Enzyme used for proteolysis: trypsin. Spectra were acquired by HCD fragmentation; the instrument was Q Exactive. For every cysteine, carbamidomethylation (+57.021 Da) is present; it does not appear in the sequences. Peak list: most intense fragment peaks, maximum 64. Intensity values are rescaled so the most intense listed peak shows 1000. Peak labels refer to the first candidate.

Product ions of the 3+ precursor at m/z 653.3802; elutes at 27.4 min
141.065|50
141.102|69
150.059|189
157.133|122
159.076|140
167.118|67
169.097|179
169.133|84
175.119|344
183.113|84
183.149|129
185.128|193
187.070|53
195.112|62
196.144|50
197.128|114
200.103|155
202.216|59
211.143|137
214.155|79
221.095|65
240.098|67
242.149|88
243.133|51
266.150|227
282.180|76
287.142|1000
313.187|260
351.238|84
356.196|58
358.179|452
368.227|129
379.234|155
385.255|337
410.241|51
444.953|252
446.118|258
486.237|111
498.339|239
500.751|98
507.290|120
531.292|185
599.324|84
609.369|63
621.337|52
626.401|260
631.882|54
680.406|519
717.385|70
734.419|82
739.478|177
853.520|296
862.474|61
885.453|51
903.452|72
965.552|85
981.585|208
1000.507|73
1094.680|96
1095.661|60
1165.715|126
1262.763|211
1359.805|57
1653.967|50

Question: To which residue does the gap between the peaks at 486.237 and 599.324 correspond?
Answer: The gap comes to 113.087. The residue that fits is leucine or isoleucine (L/I), residue mass 113.084.

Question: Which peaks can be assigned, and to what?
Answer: y1 +R (175.119); y3 +PL (385.255); y4 +L (498.339); y5 +Q (626.401); y6 +L (739.478); y7 +N (853.520); y8 +Q (981.585); y9 +L (1094.680); y10 +A (1165.715); y11 +P (1262.763); y11++ (631.882); y12 +P (1359.805); y12++ (680.406); b2 +[+42.0106]-ML (287.142); b3 +A (358.179); b4 +Q (486.237); b5 +L (599.324); y3-NH3 (368.227); y5-NH3 (609.369); internal-PA-CO (141.102); internal-LA-CO (157.133); internal-PP-CO (167.118); internal-PA (169.097); internal-LP-CO (183.149); internal-LA (185.128); internal-PP (195.112); internal-AQ (200.103); internal-LP (211.143); internal-QL-CO (214.155); internal-QL (242.149); internal-PPA (266.150); internal-PAL (282.180); internal-LAQ (313.187); internal-LPPA (379.234); internal-AQLP (410.241); internal-PPALQ (507.290); internal-PPALQN (621.337)

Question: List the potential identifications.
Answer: [+42.0106]-MLAQLPPALQNLQLPLR
Reliability: 99%
Other contenders: -

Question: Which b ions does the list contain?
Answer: b2, b3, b4 and b5.